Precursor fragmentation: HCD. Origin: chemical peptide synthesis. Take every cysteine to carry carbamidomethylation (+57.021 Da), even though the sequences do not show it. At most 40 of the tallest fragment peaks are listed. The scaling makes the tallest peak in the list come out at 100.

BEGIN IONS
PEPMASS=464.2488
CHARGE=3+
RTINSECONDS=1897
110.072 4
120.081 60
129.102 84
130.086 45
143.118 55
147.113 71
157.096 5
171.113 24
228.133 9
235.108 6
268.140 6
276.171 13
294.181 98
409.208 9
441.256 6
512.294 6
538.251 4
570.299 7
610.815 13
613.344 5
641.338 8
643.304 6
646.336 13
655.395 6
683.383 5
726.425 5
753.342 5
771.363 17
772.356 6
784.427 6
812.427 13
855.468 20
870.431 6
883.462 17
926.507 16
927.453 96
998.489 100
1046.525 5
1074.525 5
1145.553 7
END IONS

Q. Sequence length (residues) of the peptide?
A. A total of 12 residues.

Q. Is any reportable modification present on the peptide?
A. Nope.

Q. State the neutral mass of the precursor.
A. 1389.725 Da, from (m/z − 1.00728) × 3.

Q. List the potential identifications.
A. VAGVQRELEDFK
ID confidence: high, 99%
Lower-ranked matches: none close

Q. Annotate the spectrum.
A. 147.113: y1 | 294.181: y2 | 409.208: y3 | 538.251: y4 | 610.815: y10^2+ | 646.336: y11^2+ | 171.113: b2 | 228.133: b3 | 129.102: y1-H2O | 130.086: y1-NH3 | 276.171: y2-H2O | 1046.525: y8-H2O | 143.118: a2 | 157.096: internal GV | 441.256: internal GVQR | 120.081: Imm-F